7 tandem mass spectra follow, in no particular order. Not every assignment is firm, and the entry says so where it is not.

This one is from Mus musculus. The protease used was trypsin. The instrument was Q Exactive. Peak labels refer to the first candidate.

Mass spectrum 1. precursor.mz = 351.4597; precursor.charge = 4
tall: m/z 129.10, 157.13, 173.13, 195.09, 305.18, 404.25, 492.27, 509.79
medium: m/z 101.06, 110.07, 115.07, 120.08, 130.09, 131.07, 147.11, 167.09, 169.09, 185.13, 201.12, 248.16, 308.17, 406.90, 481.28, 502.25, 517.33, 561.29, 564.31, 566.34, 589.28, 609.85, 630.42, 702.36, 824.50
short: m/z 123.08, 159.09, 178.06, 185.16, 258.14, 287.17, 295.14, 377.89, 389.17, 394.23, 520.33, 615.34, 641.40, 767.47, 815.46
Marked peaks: 173.13 int IS-CO, 157.13 a2, 509.79 y10(2+), 305.18 y3, 195.09 int GH, 129.10 y1-H2O, 404.25 y4, 110.07 imm H, 147.11 y1, 824.50 y8, 130.09 y1-NH3, 481.28 y9(2+), 201.12 int IS, 517.33 y5, 566.34 y11(2+), 609.85 y12(2+), 167.09 int GH-CO, 248.16 y2, 308.17 int LGH, 406.90 y12(3+), 185.13 b2, 630.42 y6, 287.17 y3-H2O, 389.17 int GHGH, 258.14 int SLG, 377.89 y11(3+), 767.47 y7
Rank 1: AISLGHGHILVGTK (confidence 99%)

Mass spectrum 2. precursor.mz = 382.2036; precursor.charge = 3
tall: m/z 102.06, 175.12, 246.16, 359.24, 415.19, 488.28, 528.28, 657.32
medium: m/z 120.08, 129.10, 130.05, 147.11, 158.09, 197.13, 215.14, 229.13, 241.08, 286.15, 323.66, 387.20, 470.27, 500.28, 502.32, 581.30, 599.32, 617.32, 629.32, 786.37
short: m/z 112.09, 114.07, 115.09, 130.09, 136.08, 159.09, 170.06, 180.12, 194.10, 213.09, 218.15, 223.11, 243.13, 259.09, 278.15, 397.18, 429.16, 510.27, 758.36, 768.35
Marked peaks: 102.06 imm E, 415.19 b3, 488.28 y4, 528.28 b4, 246.16 y2, 359.24 y3, 175.12 y1, 657.32 b5, 599.32 y5-H2O, 500.28 a4, 617.32 y5, 387.20 a3, 229.13 y2-NH3, 286.15 b2, 470.27 y4-H2O, 786.37 b6, 629.32 a5, 158.09 y1-NH3, 215.14 int EL-CO, 241.08 int EE-H2O, 112.09 imm R-NH3, 180.12 y3(2+), 243.13 int EL, 510.27 b4-H2O, 259.09 int EE, 397.18 b3-H2O, 768.35 b6-H2O
Rank 1: REELEEIAR (confidence 99%)

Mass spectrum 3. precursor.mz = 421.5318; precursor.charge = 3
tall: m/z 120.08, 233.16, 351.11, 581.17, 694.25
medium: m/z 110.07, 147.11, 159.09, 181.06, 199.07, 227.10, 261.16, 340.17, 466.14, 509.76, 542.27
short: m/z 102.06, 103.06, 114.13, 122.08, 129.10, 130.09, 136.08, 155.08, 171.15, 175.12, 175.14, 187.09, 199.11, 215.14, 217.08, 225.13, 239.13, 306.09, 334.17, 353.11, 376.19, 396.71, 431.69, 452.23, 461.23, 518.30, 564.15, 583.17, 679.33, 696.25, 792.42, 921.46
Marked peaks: 120.08 imm F, 340.17 y5(2+), 509.76 y8(2+), 542.27 y4, 227.10 int PE, 110.07 imm H, 679.33 y5, 136.08 imm Y, 175.12 y1, 452.23 y7-H2O(2+), 102.06 a1, 199.11 int PE-CO, 396.71 y6(2+), 461.23 y7(2+), 792.42 y6, 217.08 a2, 921.46 y7
Rank 1: EDPEIHGYFR (confidence 99%)

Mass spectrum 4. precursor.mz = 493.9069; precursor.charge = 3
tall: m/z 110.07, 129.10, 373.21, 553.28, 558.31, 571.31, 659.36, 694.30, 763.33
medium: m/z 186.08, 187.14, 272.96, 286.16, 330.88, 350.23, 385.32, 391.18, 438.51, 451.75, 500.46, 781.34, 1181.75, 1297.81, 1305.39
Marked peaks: 373.21 y3, 571.31 y5, 129.10 y1-H2O, 110.07 imm H, 763.33 b7-H2O, 694.30 b6, 391.18 b7(2+), 286.16 y5(2+), 781.34 b7
Rank 1: VEHEQASQPTPEK (confidence 90%)

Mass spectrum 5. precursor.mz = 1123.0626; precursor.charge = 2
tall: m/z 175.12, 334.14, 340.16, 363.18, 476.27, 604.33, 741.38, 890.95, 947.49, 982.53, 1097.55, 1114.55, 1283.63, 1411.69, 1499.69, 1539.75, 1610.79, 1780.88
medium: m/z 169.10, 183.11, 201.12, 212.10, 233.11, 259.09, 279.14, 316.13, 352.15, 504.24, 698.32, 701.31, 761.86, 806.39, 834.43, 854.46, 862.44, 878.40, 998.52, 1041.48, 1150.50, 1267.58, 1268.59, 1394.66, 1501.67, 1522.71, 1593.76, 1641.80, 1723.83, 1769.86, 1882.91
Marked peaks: 1610.79 y13, 1283.63 y10, 1411.69 y11, 1539.75 y12, 741.38 y6, 1780.88 y15, 1097.55 y9, 982.53 y8, 334.14 b3-H2O, 363.18 y3, 604.33 y5, 1114.55 p-NH3(2+), 476.27 y4, 890.95 y15(2+), 175.12 y1, 947.49 y16(2+), 854.46 y7, 862.44 y14(2+), 352.15 b3, 1641.80 b14, 1769.86 b15, 504.24 b5-H2O, 1522.71 y12-NH3, 1593.76 y13-NH3, 834.43 b8, 1394.66 y11-NH3, 761.86 y12-NH3(2+)
Rank 1: YSTIGLAQQWDQLHQLGMR (confidence 99%)

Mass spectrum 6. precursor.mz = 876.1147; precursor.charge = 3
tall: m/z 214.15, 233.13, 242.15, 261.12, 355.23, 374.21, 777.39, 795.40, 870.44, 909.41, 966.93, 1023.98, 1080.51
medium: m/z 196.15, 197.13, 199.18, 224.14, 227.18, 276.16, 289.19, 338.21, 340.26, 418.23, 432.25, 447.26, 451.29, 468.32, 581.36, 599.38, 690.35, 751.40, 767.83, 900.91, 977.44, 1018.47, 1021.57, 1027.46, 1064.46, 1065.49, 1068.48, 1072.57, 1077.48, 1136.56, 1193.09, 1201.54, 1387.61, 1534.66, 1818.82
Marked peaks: 909.41 y17(2+), 214.15 a2, 242.15 b2, 966.93 y18(2+), 355.23 b3, 870.44 p-NH3(3+), 1136.56 y21(2+), 1534.66 y14, 227.18 int IL, 1193.09 y22(2+), 468.32 b4, 1387.61 y13, 199.18 int IL-CO, 451.29 b4-NH3, 977.44 y9, 1064.46 y10, 338.21 b3-NH3, 276.16 y2, 340.26 int ILL, 432.25 y4, 767.83 y14(2+), 224.14 b2-H2O, 900.91 y17-NH3(2+), 1201.54 y11
Rank 1: QILLLIDPSVFGEHSGETEEGVEK (confidence 99%)

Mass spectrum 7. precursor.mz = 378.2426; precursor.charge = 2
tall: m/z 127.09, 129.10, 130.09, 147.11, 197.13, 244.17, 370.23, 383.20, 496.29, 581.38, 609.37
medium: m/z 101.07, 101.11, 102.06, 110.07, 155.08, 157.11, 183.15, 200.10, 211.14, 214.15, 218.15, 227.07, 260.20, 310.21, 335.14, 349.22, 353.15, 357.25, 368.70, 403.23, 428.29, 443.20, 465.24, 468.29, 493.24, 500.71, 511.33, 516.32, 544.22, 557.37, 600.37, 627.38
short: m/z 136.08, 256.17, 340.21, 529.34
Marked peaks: 147.11 y1, 129.10 y1-H2O, 244.17 y2, 130.09 y1-NH3, 609.37 b6, 581.38 a6, 101.07 imm Q, 428.29 y4, 101.11 a1, 357.25 y3, 627.38 y6
Rank 1: KAQALPK (confidence 75%)